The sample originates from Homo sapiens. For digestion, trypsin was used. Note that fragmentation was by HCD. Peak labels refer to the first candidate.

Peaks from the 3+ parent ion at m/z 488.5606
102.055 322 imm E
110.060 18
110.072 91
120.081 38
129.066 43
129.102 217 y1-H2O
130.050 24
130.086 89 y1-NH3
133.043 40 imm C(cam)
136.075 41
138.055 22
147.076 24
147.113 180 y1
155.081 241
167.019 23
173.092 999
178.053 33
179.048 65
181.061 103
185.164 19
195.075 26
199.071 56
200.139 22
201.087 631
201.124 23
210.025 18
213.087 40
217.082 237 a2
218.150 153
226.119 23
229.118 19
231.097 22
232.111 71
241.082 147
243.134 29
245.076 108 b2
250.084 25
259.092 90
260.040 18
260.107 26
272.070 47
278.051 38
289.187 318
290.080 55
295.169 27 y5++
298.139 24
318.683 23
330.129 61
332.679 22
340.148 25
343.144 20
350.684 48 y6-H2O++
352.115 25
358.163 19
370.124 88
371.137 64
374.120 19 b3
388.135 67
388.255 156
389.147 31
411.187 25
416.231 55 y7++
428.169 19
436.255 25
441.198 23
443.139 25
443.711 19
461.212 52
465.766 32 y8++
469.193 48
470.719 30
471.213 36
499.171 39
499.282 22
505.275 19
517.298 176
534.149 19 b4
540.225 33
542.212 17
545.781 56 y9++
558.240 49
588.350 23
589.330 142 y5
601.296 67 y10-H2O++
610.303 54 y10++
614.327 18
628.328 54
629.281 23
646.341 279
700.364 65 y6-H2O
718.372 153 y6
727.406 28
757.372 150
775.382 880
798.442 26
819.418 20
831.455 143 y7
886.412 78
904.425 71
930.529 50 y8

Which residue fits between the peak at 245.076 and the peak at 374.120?
The step is 129.044; glutamate (E) has residue mass 129.043 and matches it.

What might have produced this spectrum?
DEEC[+57.0215]VLEAENKK
Match confidence: almost certain
Also possible: nothing close

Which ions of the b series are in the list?
b2, b3 and b4.

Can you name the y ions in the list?
y1, y5, y6, y7, y8, y9 and y10.